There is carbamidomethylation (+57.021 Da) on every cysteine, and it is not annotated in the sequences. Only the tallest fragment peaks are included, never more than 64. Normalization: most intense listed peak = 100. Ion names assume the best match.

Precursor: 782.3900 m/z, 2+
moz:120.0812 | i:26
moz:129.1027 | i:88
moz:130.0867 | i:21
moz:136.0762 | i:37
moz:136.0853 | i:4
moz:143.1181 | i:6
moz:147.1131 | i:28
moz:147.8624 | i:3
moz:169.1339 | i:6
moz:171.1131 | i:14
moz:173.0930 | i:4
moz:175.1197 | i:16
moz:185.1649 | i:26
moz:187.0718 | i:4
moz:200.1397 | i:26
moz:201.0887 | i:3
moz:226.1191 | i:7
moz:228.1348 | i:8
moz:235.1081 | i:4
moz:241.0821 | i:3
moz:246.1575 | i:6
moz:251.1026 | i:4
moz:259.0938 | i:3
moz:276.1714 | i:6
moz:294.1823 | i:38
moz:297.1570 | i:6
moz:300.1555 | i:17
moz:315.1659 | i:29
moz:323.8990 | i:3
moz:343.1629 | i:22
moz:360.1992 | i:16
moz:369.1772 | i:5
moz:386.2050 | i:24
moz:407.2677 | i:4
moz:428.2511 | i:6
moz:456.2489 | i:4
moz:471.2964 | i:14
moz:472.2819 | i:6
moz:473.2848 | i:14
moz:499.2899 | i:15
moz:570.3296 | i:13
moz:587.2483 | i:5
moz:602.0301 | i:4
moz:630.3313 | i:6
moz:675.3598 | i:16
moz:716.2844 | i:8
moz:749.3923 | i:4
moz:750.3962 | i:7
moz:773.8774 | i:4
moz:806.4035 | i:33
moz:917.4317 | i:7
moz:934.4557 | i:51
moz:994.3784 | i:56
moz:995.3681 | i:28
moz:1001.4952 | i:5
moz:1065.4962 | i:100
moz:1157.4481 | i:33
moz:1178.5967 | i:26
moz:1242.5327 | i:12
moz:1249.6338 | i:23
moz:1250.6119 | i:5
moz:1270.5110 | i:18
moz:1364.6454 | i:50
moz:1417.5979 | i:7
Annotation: {"175.1197": "y1+ +R", "246.1575": "y2+ +A", "360.1992": "y3+ +N", "473.2848": "y4+ +L", "806.4035": "y6+ +M[Oxidation]W", "934.4557": "y7+ +Q", "1065.4962": "y8+ +M", "1178.5967": "y9+ +I", "1249.6338": "y10+ +A", "1364.6454": "y11+ +D", "200.1397": "b2+ +AK", "315.1659": "b3+ +D", "386.2050": "b4+ +A", "499.2899": "b5+ +I", "630.3313": "b6+ +M", "456.2489": "y4-NH3+", "917.4317": "y7-NH3+", "297.1570": "b3-H2O+", "369.1772": "b4-NH3+", "471.2964": "a5+", "750.3962": "p-CH4SO++", "773.8774": "p-NH3++", "187.0718": "int DA", "228.1348": "int LN", "300.1555": "int DAI", "428.2511": "int KDAI"}
Putative peptide: AKDAIMQM[Oxidation]WLNAR
Confidence in the match: 0.95
Other possibilities: none
Modified residues: oxidation on M8
Molecular formula: C67H110N20O19S2
Calculated mass: 1562.7698 Da
Share of listed intensity explained: 47%
Protein match: Plasmalemma vesicle-associated protein (PLVAP, Q9BX97)
Protein positions: 94-106
Species: Homo sapiens
Stretches of unproven order: A1-K2, M8-W9

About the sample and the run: The specimen is from Homo sapiens. Proteolysis was carried out with trypsin. Fragmentation was done with HCD.